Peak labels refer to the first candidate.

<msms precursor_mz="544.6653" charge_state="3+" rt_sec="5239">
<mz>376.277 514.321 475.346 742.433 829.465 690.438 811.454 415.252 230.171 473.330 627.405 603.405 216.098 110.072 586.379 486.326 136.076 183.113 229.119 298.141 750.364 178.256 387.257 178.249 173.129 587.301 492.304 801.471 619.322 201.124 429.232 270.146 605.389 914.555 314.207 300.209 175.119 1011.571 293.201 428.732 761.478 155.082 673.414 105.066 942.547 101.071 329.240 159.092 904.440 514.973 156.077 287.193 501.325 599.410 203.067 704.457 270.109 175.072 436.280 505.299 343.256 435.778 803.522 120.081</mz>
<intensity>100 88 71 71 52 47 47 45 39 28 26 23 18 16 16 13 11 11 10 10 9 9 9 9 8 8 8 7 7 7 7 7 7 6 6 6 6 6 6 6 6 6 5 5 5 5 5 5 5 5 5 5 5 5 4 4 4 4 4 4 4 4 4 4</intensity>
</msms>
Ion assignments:
immonium Q: 101.071
SL-CO internal: 173.129
DS-CO internal: 175.072
SL-H2O internal: 183.113
SL internal: 201.124
DS internal: 203.067
SQ internal: 216.098
ID internal: 229.119
intact tag: 230.171
b1: 287.193
y1: 376.277
a2: 387.257
b2: 415.252
y2: 475.346
a3: 486.326
b3: 514.321
y3-NH3: 586.379
a4: 599.410
y3: 603.405
b4: 627.405
y4-NH3: 673.414
y4: 690.438
b5: 742.433
a6: 801.471
y5: 803.522
b6-H2O: 811.454
b6: 829.465
a7: 914.555
b7: 942.547
b8-H2O: 1011.571
Peptide candidates:
* [TMT6plex]-GQVIDSLSQVK[TMT6plex] (99%)
Modifications: a TMT 6/10/11-plex tag on the N-terminus and a TMT 6/10/11-plex tag on K11 | Formula: C66[13C]8H128N16[15N]2O22 | Calculated mass: 1630.9660 Da | Mass error: +5.0 ppm | Share of listed intensity explained: 76% | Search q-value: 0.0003 | Species: Desulfitobacterium hafniense | Measured neutral mass: 1630.974 Da

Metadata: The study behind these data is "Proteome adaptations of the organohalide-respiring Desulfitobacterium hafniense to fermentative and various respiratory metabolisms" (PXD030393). Organism: Desulfitobacterium hafniense DCB-2. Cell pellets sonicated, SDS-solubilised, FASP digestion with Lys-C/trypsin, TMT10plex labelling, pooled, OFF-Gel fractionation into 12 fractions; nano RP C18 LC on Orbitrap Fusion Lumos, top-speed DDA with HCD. Experimental condition: strain: DCB-2; material: cells; extract: OFF-Gel peptide fraction; fraction: 05. Cleavage enzyme: trypsin. Spectra were recorded on Orbitrap Fusion Lumos using HCD fragmentation.